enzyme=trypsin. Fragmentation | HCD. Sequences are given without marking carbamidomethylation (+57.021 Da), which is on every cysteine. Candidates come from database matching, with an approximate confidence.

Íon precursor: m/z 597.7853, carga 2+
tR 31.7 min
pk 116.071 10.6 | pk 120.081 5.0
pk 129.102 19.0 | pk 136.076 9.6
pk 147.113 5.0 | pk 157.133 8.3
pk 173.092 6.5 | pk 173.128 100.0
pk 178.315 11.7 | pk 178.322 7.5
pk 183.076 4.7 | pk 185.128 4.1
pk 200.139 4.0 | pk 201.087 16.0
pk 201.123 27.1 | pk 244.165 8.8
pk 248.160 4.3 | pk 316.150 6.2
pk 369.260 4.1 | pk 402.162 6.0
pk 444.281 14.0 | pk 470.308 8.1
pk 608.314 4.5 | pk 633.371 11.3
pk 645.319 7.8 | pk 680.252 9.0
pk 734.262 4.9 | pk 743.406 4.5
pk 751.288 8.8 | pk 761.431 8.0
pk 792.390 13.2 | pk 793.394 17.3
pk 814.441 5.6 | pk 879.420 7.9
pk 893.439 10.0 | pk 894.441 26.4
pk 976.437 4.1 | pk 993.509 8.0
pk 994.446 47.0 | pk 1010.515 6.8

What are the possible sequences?
#1 TVDSFSNEAKP | 99%

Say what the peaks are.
{"116.071": "y1", "244.165": "y2", "645.319": "y6", "792.390": "y7", "879.420": "y8", "994.446": "y9", "201.123": "b2", "316.150": "b3", "976.437": "y9-H2O", "173.128": "a2", "173.092": "EA-CO internal", "183.076": "EA-H2O internal", "200.139": "AK internal", "201.087": "EA internal", "402.162": "SNEA internal", "120.081": "F immonium"}

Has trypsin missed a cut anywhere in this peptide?
There are none.

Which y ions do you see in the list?
y1, y2, y6, y7, y8 and y9.

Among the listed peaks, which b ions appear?
b2 and b3.